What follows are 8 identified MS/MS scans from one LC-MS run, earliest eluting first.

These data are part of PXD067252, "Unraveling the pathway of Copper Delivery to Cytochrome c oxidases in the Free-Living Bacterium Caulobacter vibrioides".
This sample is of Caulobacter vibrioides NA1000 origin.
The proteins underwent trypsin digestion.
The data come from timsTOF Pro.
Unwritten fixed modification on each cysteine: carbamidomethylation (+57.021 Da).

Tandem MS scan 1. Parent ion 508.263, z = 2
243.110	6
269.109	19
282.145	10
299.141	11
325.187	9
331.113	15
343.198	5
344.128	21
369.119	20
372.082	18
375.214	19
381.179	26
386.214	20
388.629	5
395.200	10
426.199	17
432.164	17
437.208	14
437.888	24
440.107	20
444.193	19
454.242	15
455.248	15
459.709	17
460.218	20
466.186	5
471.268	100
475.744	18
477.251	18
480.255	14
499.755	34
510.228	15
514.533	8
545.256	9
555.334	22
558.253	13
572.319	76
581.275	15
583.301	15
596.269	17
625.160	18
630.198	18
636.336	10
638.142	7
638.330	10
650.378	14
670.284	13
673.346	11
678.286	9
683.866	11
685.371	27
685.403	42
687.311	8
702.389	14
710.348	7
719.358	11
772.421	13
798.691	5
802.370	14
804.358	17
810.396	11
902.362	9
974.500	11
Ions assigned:
471.268 y4
572.319 y5 +T
685.403 y6 +L
343.198 y6++
545.256 b5
454.242 y4-NH3
426.199 b4-H2O
499.755 precursor-NH3++
Interpretation: SDQLTPAQR (0.90)
Mods: none; Bonds covered: 3 of 8; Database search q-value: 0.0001; Taxon: Caulobacter vibrioides

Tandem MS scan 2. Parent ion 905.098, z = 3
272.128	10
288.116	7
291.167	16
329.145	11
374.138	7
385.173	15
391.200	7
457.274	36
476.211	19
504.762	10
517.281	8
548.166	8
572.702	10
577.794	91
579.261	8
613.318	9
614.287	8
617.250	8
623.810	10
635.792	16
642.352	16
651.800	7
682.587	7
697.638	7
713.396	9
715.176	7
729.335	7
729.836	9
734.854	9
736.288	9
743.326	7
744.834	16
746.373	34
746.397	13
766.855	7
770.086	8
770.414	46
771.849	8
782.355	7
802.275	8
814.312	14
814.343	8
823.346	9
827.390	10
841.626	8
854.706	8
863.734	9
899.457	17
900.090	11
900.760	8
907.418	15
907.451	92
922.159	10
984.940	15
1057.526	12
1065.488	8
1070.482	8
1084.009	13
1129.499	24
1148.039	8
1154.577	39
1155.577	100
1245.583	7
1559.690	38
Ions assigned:
457.274 y5
642.352 y7 +GQ
713.396 y8 +A
770.414 y9 +G
899.457 y10 +E
1057.526 y12 +SA
1154.577 y13 +P
577.794 y13++
613.318 y14++ +A
734.854 y17++ +GEG
1084.009 y24++
1148.039 y26++ +GA
476.211 b5
746.373 b8 +AAK
1245.583 b13
651.800 b14++ +G
744.834 b16++ +EG
1559.690 b17 +A
614.287 b13-H2O++
771.849 b17-NH3++
288.116 internal SAE
329.145 internal AEGA
385.173 internal PSAE
Interpretation: AFAEGAAKPEGSEGEGAPSAEGAGQPAAAK (0.90)
Mods: none; Bonds covered: 14 of 29; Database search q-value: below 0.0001; Taxon: Caulobacter vibrioides

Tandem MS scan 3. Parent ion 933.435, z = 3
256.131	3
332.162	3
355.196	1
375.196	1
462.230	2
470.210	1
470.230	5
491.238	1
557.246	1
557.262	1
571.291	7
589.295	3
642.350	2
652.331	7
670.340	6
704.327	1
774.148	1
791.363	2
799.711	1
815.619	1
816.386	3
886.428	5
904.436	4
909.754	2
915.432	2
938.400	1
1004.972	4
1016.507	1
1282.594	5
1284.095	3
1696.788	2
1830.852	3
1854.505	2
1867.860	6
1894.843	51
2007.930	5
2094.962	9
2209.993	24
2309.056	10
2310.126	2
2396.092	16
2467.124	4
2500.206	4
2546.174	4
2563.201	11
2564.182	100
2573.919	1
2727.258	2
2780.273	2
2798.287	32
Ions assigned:
816.386 y8
1894.843 y18
2007.930 y19 +I
2094.962 y20 +S
2209.993 y21 +D
2309.056 y22 +V
2396.092 y23 +S
2467.124 y24 +A
2564.182 y25 +P
1282.594 y25++
2727.258 y26 +Y
909.754 y26+++
332.162 b3 +AYP
589.295 b6 +ASV
704.327 b7 +D
791.363 b8 +S
904.436 b9 +I
1830.852 y18-CH4SO
2546.174 y25-H2O
571.291 b6-H2O
886.428 b9-H2O
2798.287 precursor
256.131 internal PAS
355.196 internal PASV
Interpretation: AYPASVDSIPTSANQEDHVSM[Oxidation]AAHGAR (0.90)
Mods: oxidation on M21; Bonds covered: 10 of 26; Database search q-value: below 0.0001; Taxon: Caulobacter vibrioides

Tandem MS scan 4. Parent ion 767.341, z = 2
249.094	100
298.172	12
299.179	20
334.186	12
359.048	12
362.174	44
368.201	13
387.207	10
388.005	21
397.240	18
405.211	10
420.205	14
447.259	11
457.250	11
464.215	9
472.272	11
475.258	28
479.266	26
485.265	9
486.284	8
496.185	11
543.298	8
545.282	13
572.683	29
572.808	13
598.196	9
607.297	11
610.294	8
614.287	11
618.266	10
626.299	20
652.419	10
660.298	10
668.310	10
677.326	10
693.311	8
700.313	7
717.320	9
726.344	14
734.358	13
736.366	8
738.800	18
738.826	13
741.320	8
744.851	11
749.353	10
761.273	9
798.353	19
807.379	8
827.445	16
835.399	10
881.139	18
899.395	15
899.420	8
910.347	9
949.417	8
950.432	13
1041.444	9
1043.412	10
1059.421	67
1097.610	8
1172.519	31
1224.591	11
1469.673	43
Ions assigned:
479.266 y5
626.299 y6 +M[Oxidation]
741.320 y7 +D
798.353 y8 +G
899.395 y9 +T
1059.421 y10 +C
1172.519 y11 +L
249.094 b2 +TM[Oxidation]
362.174 b3 +L
475.258 b4 +L
405.211 y4-NH3
677.326 y7-CH4SO
835.399 y9-CH4SO
457.250 b4-H2O
387.207 internal LLC
Interpretation: TM[Oxidation]LLCTGDM[Oxidation]GFGAK (0.99)
Mods: oxidation on M2 and oxidation on M9; Bonds covered: 8 of 13; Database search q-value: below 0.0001; Taxon: Caulobacter vibrioides

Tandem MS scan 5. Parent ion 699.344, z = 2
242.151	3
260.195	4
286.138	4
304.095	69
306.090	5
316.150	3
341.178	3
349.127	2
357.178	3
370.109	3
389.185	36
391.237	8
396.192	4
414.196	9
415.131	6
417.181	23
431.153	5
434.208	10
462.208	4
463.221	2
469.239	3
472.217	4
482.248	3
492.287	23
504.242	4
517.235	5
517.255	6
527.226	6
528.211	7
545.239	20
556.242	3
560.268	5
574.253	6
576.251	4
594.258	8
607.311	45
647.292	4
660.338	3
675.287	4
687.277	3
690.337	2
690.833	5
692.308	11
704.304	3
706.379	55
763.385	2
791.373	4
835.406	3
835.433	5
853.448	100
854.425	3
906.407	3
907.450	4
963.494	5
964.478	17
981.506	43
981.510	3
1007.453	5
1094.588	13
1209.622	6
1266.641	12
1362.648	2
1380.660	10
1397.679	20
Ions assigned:
260.195 y2 +IK
391.237 y3 +M
492.287 y4 +T
607.311 y5 +D
706.379 y6 +V
853.448 y7 +F
981.506 y8 +Q
1094.588 y9 +L
1209.622 y10 +D
1266.641 y11 +G
304.095 b3 +MGD
417.181 b4 +L
545.239 b5 +Q
692.308 b6 +F
791.373 b7 +V
906.407 b8 +D
1007.453 b9 +T
835.433 y7-H2O
963.494 y8-H2O
964.478 y8-NH3
482.248 y8-H2O++
527.226 b5-H2O
528.211 b5-NH3
675.287 b6-NH3
389.185 a4
763.385 a7
690.337 precursor-H2O++
690.833 precursor-NH3++
1397.679 precursor
242.151 internal LQ
286.138 internal GDL
316.150 internal VDT
357.178 internal DLQ
414.196 internal GDLQ
463.221 internal FVDT
504.242 internal DLQF
Interpretation: MGDLQFVDTMIK (0.99)
Mods: none; Bonds covered: 10 of 11; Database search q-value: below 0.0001; Taxon: Caulobacter vibrioides

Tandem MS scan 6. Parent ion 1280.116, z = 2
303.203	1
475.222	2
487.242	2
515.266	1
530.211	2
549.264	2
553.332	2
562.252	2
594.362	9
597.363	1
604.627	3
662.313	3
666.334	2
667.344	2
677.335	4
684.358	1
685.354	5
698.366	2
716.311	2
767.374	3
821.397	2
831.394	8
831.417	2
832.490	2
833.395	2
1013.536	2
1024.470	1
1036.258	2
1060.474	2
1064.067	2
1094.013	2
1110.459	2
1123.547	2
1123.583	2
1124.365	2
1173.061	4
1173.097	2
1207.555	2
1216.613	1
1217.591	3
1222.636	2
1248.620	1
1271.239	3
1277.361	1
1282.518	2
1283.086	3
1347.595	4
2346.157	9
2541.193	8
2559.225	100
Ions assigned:
303.203 y3 +GVK
594.362 y6 +PPP
1222.636 y12
685.354 y13++ +F
684.358 b7
831.394 b8 +M[Oxidation]
2559.225 precursor
Interpretation: VDPTASLM[Oxidation]PDFFVPESSEPPPGVK (0.90)
Mods: oxidation on M8; Bonds covered: 6 of 23; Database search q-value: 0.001; Taxon: Caulobacter vibrioides

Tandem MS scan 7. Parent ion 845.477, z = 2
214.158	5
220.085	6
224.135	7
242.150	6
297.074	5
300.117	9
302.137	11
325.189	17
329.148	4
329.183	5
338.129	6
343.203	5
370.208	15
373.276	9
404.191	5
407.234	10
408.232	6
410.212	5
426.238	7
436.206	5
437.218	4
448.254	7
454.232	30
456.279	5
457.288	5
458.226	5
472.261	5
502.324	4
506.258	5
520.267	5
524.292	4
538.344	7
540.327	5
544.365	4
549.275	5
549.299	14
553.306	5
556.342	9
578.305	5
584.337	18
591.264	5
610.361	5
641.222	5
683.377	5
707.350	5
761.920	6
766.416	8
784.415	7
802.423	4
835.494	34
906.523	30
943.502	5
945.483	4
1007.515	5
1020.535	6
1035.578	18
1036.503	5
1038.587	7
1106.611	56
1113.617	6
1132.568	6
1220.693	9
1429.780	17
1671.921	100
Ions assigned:
373.276 y3 +LIK
502.324 y4 +E
835.494 y7 +GYI
906.523 y8 +A
1035.578 y9 +E
1106.611 y10 +A
610.361 y11++ +L
242.150 b2 +QL
370.208 b3 +Q
584.337 b5 +TL
784.415 b7 +AE
224.135 b2-H2O
454.232 b4-NH3
766.416 b7-H2O
214.158 a2
556.342 a5
329.148 internal AEAG
456.279 internal LQTL
Interpretation: QLQTLAEAGYIELIK (0.99)
Mods: none; Bonds covered: 9 of 14; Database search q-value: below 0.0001; Taxon: Caulobacter vibrioides

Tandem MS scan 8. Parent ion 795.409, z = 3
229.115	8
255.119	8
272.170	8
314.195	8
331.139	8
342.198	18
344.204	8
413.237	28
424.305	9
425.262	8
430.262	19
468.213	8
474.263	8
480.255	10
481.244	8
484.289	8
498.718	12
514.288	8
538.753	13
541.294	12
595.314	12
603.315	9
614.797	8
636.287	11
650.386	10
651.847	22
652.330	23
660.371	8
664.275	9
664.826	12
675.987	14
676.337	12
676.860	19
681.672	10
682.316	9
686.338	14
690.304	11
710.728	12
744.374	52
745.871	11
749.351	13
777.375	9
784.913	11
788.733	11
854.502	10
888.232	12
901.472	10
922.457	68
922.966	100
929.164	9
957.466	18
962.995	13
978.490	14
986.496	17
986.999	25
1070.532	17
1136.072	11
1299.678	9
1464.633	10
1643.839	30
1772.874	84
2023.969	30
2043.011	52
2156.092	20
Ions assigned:
744.374 y13++
1643.839 y15 +GV
1772.874 y16 +E
922.457 y17++ +A
986.496 y18++ +Q
2043.011 y19 +A
681.672 y19+++
2156.092 y20 +L
1136.072 y21++ +D
229.115 b2 +LD
342.198 b3 +L
413.237 b4 +A
541.294 b5 +Q
314.195 y2-NH3
784.913 y14-H2O++
595.314 b6-NH3
922.966 y17++ isotope
986.999 y18++ isotope
Interpretation: LDLAQAEGVADLIDAETEAQRR (0.90)
Mods: none; Bonds covered: 8 of 21; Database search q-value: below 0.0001; Taxon: Caulobacter vibrioides